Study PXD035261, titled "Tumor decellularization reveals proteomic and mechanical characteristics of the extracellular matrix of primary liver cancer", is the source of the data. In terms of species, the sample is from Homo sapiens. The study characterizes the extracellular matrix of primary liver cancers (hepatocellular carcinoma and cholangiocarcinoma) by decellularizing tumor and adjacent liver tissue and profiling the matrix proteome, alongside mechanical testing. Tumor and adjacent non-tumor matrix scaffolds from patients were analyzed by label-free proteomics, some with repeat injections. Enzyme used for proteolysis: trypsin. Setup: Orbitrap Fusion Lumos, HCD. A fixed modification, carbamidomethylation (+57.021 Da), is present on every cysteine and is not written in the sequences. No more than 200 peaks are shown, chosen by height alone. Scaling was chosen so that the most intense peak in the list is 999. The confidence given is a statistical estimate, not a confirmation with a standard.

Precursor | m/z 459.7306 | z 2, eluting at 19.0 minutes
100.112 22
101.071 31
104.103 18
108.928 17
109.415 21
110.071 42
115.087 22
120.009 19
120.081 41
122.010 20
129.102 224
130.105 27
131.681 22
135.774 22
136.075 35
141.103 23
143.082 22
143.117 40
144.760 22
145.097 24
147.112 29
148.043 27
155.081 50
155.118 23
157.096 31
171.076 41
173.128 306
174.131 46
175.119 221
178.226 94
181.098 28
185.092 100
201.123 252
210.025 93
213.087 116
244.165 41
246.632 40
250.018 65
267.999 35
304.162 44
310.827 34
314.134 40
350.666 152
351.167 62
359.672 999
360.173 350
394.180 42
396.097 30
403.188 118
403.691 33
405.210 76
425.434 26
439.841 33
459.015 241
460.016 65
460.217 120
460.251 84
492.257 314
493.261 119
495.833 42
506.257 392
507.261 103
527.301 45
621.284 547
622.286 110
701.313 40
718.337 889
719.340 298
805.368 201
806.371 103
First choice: ISPDTTER [99%]
Monoisotopic mass: 917.4454 Da
Bonds covered: 7 of 7
Protein match: Collagen alpha-2(VI) chain (COL6A2, P12110)
Specificity: one end was not made by the enzyme
Order taken from the database: none
Fragment assignments: 157.096 internal SP-CO | 173.128 a2 | 174.131 a2 isotope | 175.119 y1 | 185.092 internal SP | 201.123 b2 | 213.087 internal PD | 304.162 y2 | 314.134 internal PDT | 350.666 y6-H2O++ | 351.167 y6-H2O++ isotope | 359.672 y6++ | 360.173 y6++ isotope | 394.180 y7-H2O++ | 403.188 y7++ | 403.691 y7++ isotope | 405.210 y3 | 506.257 y4 | 507.261 y4 isotope | 621.284 y5 | 622.286 y5 isotope | 701.313 y6-NH3 | 718.337 y6 | 719.340 y6 isotope | 805.368 y7 | 806.371 y7 isotope